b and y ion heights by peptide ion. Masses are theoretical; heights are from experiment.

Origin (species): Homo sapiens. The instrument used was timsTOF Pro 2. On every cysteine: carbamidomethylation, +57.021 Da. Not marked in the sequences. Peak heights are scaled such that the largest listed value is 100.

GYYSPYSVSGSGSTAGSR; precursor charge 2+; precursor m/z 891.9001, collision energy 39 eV
mz 319.17 abund 53 = y3
mz 384.16 abund 56 = b3
mz 390.21 abund 39 = y4
mz 471.19 abund 94 = b4
mz 568.24 abund 68 = b5
mz 578.29 abund 34 = y6
mz 635.31 abund 23 = y7
mz 722.34 abund 63 = y8
mz 731.30 abund 86 = b6
mz 779.36 abund 37 = y9
mz 818.34 abund 60 = b7
mz 866.40 abund 100 = y10
mz 917.40 abund 30 = b8
mz 965.46 abund 56 = y11
mz 1004.44 abund 67 = b9
mz 1052.50 abund 78 = y12
mz 1148.49 abund 40 = b11
mz 1215.56 abund 35 = y13
mz 1312.61 abund 62 = y14
mz 1399.64 abund 36 = y15
mz 1464.63 abund 11 = b15

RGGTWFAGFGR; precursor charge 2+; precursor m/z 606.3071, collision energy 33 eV
mz 507.27 abund 70 = y5
mz 654.34 abund 78 = y6
mz 705.35 abund 42 = b6
mz 776.38 abund 69 = b7
mz 833.41 abund 82 = b8
mz 941.46 abund 65 = y8
mz 980.47 abund 54 = b9
mz 998.48 abund 100 = y9
mz 1055.51 abund 66 = y10

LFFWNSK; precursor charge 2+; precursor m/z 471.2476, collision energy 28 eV
mz 234.14 abund 32 = y2
mz 261.16 abund 43 = b2
mz 348.19 abund 62 = y3
mz 534.27 abund 39 = y4
mz 594.31 abund 34 = b4
mz 681.34 abund 95 = y5
mz 828.40 abund 100 = y6

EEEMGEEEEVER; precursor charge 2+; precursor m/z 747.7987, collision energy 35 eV
mz 304.16 abund 100 = y2
mz 532.27 abund 75 = y4
mz 661.32 abund 59 = y5
mz 790.36 abund 45 = y6
mz 834.28 abund 41 = b7
mz 919.40 abund 60 = y7
mz 963.32 abund 31 = b8
mz 976.42 abund 57 = y8
mz 1107.46 abund 36 = y9
mz 1236.50 abund 57 = y10

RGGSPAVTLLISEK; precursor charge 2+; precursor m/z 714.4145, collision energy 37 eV
mz 363.19 abund 63 = y3
mz 476.27 abund 59 = y4
mz 526.27 abund 62 = b6
mz 702.44 abund 100 = y6
mz 726.39 abund 50 = b8
mz 952.56 abund 43 = b10
mz 1065.64 abund 13 = b11
mz 1152.67 abund 45 = b12

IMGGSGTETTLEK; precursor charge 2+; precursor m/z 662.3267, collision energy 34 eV
mz 446.21 abund 60 = b5
mz 490.29 abund 89 = y4
mz 591.33 abund 66 = y5
mz 720.38 abund 93 = y6
mz 821.43 abund 34 = y7
mz 878.45 abund 67 = y8
mz 965.48 abund 82 = y9
mz 1079.52 abund 100 = y11
mz 1210.56 abund 44 = y12